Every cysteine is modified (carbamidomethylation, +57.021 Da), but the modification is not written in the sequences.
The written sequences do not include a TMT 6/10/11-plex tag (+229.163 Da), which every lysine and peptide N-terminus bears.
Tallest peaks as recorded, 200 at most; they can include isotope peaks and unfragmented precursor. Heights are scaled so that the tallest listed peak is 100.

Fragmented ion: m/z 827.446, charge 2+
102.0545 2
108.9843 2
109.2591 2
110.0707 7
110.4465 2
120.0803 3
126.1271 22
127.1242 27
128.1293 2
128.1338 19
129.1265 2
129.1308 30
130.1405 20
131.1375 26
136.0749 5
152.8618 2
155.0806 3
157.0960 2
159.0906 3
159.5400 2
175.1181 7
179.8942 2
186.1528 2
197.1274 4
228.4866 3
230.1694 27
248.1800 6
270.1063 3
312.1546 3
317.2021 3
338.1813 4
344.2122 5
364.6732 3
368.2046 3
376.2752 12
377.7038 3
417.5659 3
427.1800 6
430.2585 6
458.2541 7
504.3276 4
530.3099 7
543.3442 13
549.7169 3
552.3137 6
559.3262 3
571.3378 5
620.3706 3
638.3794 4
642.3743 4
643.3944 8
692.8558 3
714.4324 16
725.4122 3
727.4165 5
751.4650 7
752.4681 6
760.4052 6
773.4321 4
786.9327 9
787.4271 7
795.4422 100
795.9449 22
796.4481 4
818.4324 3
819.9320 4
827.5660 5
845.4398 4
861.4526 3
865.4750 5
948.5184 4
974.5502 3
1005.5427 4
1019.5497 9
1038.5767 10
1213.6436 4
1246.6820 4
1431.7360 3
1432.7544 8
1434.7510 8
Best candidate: NNIAM(+15.99)ALELTYR (0.99)
Modified residues: oxidation on M5
Molecular formula: C69[13C]4H121N18[15N]O22S
Calculated monoisotopic mass: 1652.8759 Da
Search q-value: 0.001
Observed mass: 1652.877 Da
Residues whose order the peaks leave open: A6-E8, L9-T10
Peak annotations:
y1 175.1181
y2 338.1813
y4 552.3137
y7 865.4750
b1 344.2122
b2 458.2541
b3 571.3378
b4 642.3743
y9-CH4SO 1019.5497
y11-CH4SO 1246.6820
b5-CH4SO 725.4122
b6-CH4SO 796.4481
b8-CH4SO 1038.5767
a2 430.2585
a3 543.3442
prec-CH4SO++ 795.4422
prec-H2O++ 818.4324
E immonium 102.0545
Y immonium 136.0749
intact tag 230.1694
reporter ion 126.1271
reporter ion 127.1242
reporter ion 128.1293
reporter ion 128.1338
reporter ion 129.1265
reporter ion 129.1308
reporter ion 130.1405
reporter ion 131.1375
prec-CH4SO++ isotope 795.9449

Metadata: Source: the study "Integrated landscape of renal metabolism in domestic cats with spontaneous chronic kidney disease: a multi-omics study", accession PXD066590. The sample comes from Felis catus. Sample details: material: kidney cortex. The protease used was trypsin. The instrument was Orbitrap Fusion Lumos.